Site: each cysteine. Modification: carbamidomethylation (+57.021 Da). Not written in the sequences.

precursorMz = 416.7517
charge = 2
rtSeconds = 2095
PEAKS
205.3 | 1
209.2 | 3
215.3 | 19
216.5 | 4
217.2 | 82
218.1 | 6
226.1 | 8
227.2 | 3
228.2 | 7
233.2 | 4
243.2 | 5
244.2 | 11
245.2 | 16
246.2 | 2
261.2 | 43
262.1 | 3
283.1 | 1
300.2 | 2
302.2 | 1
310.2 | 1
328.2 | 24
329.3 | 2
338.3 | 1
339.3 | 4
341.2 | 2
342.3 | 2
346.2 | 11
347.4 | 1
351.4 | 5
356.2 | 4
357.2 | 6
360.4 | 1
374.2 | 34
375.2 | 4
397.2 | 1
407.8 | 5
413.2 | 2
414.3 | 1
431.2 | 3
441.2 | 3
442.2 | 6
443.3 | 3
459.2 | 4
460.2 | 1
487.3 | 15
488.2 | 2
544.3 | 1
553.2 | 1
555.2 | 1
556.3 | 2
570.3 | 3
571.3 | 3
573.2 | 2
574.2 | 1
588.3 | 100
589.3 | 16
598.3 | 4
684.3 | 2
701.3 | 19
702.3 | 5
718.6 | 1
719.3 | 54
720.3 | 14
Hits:
#1 IMTLLNK: near certain
Modified residues: none
Share of listed intensity explained: 79%
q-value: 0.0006
Explained peaks:
217.2  a2
243.2  y2-H2O
244.2  y4(2+) or y2-NH3
245.2  b2
261.2  y2
328.2  b3-H2O
346.2  b3
356.2  y3-H2O
357.2  y3-NH3
374.2  y3
375.2  y3 iso1
441.2  b4-H2O
459.2  b4
460.2  b4 iso1
487.3  y4
488.2  y4 iso1
570.3  y5-H2O
571.3  y5-NH3
588.3  y5
589.3  y5 iso1
701.3  y6-H2O
719.3  y6
720.3  y6 iso1

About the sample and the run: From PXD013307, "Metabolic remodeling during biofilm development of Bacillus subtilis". The sample comes from Bacillus subtilis subsp. subtilis NCIB 3610 = ATCC 6051 = DSM 10. The sample: strain: NCIB 3610; material: pellicle biofilm cells; time: 32 h. Peptides were generated by digestion with trypsin. Spectra were acquired by HCD fragmentation. Fragment tolerance: 0.5 m/z.